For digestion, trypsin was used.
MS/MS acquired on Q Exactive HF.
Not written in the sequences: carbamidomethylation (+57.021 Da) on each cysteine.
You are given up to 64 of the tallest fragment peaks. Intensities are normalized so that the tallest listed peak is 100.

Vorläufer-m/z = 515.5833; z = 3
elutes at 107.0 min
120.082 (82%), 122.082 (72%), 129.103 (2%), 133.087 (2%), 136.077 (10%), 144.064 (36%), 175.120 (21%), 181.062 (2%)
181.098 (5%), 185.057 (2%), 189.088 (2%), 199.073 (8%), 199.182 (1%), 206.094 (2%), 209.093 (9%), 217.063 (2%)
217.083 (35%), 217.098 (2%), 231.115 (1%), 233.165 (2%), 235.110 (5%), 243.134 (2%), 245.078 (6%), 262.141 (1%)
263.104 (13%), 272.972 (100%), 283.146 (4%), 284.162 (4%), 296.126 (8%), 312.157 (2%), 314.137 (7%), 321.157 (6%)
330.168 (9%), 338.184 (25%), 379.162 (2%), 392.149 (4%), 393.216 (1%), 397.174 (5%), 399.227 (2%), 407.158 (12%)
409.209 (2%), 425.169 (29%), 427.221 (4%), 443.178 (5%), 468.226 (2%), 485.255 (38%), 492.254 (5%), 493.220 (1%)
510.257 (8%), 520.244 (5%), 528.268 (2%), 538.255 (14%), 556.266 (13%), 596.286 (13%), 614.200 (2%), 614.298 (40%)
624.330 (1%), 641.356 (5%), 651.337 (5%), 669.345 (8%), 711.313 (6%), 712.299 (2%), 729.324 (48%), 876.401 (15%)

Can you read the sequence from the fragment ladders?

Precursor: m/z 515.5833; charge: 3+; neutral mass: 1543.728 Da.

In the y series, reading runs from the C-terminus and begins at water plus a proton (19.018):
y1 175.120: +156.102 = R
y2 338.184: +163.064 = Y
y3 485.255: +147.071 = F
y4 614.298: +129.043 = E
y5 729.324: +115.026 = D
y6 876.401: +147.077 = F
From: last y ion; to: whole peptide (MH+); difference: 668.33 = an unassigned stretch

Stepping through the b ions from the N-terminus, beginning from a proton (1.007):
b? 314.137: +313.130 = an unassigned stretch
b? 443.178: +129.041 = E
b? 556.266: +113.088 = L/I
b? 669.345: +113.079 = L/I

Putting the steps together: {313.130}ELLFDEFYR. This is not a full sequence. L stands for leucine or isoleucine, which have the same mass.

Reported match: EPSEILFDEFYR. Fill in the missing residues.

313.130 = EPS (calculated 313.127)
The whole peptide comes to 1543.719 Da, against 1543.728 measured.

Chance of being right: 99%
Peak identities:
120.082 → immonium F
729.324 → y5
614.298 → y4
485.255 → y3
217.083 → int(SE)
425.169 → b4-H2O
338.184 → y2
175.120 → y1
876.401 → y6
538.255 → b5-H2O
596.286 → y4-H2O
263.104 → int(FD)
556.266 → b5
136.077 → immonium Y
330.168 → int(SEI)
209.093 → b2-H2O
669.345 → b6
296.126 → b3-H2O
199.073 → int(SE-H2O)
314.137 → b3
321.157 → y2-NH3
245.078 → int(DE)
711.313 → y5-H2O
235.110 → int(FD-CO)
651.337 → b6-H2O
443.178 → b4
641.356 → a6
427.221 → int(PSEI)
392.149 → int(FDE)
312.157 → int(SEI-H2O)
468.226 → y3-NH3
243.134 → y3²⁺
528.268 → a5
189.088 → int(SE-CO)
712.299 → y5-NH3